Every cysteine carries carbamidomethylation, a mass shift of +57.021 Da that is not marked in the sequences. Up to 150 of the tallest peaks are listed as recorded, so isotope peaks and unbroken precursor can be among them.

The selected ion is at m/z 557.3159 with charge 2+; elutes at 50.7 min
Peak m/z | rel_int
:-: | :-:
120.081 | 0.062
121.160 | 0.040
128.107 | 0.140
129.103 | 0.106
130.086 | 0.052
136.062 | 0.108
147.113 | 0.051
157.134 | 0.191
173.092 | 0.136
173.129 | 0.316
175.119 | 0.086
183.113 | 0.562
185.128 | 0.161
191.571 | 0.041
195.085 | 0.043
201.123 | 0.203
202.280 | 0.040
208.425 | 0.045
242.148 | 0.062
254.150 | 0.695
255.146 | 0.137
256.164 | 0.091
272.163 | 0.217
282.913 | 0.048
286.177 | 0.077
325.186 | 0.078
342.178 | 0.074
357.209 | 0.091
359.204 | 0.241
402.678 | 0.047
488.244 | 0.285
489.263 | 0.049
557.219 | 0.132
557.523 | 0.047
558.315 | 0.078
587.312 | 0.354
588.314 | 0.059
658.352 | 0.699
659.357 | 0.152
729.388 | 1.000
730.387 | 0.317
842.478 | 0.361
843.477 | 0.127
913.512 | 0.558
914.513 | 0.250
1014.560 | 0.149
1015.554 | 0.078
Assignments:
- internal-AL-28, 157.13
- internal-TA, 173.09
- a2, 173.13
- y1, 175.12
- b2-18, 183.11
- internal-AL, 185.13
- b2, 201.12
- internal-AAV, 242.15
- b3-18, 254.15
- y2-17, 255.15
- internal-ALA, 256.16
- b3, 272.16
- internal-TAL, 286.18
- y3-17, 342.18
- y3, 359.20
- y4, 488.24
- y5, 587.31
- y5 13C, 588.31
- y6, 658.35
- y6 13C, 659.36
- y7, 729.39
- y7 13C, 730.39
- y9, 913.51
- y9 13C, 914.51
- y10, 1014.56
Possible sequences:
* VTALAAVESPR	0.99
Modified residues: none; Theoretical neutral mass: 1112.6190 Da; Error: -1.5 ppm; Bonds covered: 9 of 10; Neutral mass: 1112.617 Da; Residues whose order the peaks leave open: S9-P10

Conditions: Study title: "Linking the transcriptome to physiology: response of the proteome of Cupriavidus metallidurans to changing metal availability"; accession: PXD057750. The biological source of the sample is Cupriavidus metallidurans CH34. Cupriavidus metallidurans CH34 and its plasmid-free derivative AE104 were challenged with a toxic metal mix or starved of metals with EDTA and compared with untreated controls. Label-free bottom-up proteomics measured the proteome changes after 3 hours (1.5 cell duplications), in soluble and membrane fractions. Recorded for this sample: medium: Tris-buffered mineral salt medium with sodium gluconate. Digest: trypsin. Instrument: Orbitrap Exploris 480, HCD.